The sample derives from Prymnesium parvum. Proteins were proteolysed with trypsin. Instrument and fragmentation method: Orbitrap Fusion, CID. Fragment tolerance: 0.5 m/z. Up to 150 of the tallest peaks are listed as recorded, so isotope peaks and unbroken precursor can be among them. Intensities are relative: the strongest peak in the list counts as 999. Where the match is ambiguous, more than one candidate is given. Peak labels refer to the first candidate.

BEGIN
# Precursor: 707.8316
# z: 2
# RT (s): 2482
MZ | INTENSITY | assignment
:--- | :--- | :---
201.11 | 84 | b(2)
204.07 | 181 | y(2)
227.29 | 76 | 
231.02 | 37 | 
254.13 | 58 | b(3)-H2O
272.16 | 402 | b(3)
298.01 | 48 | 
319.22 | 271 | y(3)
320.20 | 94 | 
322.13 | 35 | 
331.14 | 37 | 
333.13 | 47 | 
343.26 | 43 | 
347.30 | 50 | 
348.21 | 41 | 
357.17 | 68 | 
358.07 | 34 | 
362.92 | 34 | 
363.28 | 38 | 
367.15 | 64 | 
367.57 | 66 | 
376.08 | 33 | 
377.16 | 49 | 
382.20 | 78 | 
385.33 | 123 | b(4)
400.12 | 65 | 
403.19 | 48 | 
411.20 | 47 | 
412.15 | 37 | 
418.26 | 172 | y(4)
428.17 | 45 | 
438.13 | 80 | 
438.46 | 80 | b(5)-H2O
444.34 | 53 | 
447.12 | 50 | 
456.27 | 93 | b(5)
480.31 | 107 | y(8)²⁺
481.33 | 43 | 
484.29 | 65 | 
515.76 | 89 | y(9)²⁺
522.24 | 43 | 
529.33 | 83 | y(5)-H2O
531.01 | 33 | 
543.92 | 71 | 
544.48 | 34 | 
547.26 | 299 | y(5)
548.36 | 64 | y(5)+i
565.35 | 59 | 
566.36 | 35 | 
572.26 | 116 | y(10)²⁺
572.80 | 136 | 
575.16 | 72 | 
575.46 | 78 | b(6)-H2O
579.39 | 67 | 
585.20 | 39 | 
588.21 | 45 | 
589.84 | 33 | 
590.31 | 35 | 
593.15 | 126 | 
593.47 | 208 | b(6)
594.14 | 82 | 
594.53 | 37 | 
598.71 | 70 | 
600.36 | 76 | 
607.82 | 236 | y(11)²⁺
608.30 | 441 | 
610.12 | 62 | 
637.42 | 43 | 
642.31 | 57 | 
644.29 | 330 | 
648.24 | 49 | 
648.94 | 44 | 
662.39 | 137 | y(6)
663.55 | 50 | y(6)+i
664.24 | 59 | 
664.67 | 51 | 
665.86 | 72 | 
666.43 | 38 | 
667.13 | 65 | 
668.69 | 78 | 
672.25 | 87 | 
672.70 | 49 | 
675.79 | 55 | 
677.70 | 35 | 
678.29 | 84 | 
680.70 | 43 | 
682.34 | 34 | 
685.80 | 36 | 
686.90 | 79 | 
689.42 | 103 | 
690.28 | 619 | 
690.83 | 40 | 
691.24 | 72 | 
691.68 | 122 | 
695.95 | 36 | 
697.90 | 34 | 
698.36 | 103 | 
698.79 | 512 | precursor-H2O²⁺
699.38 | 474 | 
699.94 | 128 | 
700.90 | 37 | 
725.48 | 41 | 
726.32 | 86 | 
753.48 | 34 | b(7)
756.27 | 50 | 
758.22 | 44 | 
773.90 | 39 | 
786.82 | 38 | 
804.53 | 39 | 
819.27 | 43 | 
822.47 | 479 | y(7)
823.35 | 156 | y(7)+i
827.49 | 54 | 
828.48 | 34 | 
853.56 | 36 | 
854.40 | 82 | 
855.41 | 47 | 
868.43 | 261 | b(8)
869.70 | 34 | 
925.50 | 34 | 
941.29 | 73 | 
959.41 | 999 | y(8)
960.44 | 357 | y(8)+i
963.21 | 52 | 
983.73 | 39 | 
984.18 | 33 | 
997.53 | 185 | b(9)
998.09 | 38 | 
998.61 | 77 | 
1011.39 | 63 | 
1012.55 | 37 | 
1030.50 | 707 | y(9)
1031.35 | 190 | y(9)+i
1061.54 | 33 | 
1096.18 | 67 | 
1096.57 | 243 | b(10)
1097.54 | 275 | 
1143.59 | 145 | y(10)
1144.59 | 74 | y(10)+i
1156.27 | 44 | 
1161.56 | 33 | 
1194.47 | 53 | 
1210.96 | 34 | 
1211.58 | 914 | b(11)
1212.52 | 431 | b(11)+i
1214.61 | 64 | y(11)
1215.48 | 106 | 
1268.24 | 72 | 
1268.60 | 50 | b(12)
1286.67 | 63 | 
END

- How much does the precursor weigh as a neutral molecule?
  Multiplying (m/z − 1.00728) by 2 gives a neutral mass of 1413.649 Da.

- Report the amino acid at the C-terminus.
  Lysine (K).

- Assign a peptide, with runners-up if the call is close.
  1. SLALAHC(cam)DEVDGK, 99%

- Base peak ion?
  That peak, m/z 959.41, is y(8): the last 8 residues (HCDEVDGK), charge 1+.

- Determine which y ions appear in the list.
  y2, y3, y4, y5, y6, y7, y8, y9, y10 and y11.

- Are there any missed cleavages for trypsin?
  No missed cleavages.

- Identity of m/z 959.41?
  What appears at m/z 959.41 is y(8), namely the last 8 residues (HCDEVDGK), charge 1+.